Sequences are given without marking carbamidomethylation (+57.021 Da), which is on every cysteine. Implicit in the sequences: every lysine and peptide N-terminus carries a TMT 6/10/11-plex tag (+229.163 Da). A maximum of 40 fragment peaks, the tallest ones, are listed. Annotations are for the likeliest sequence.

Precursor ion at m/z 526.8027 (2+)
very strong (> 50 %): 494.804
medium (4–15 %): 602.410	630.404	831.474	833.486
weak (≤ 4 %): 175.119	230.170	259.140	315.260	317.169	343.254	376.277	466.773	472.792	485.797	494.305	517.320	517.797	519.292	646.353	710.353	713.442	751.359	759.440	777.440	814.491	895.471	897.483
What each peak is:
mz,ion
175.119,y1
230.170,tag ion
259.140,y2-NH3
315.260,a1
343.254,b1
494.804,p-CH4SO++
517.320,b3
517.797,p-H2O++
602.410,a4
630.404,b4
646.353,y6-CH4SO
710.353,y6
713.442,b5-CH4SO
777.440,b5
814.491,b6-CH4SO
Best match: LSSIM[Oxidation]TR
Est. probability: 90%
Modifications: oxidation on M5; Theoretical neutral mass: 1051.5899 Da; Intensity explained: 81%; Protein match: 1,3-beta-glucan synthase (CHLRE_03g198200v5, A0A2K3DYT3); Protein positions: 810-816

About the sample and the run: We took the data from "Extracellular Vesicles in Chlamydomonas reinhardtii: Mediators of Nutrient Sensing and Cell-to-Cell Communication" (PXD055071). Sample species: Chlamydomonas reinhardtii. Cells grown in TAP or nitrogen-free TAP under continuous light at 25 °C; extracellular vesicles isolated from culture medium and proteins analysed by LC-MS/MS on an Orbitrap Fusion. Sample conditions: material: extracellular vesicles from culture medium. The digestion used trypsin. The instrument was Orbitrap Fusion, and the fragmentation method was HCD.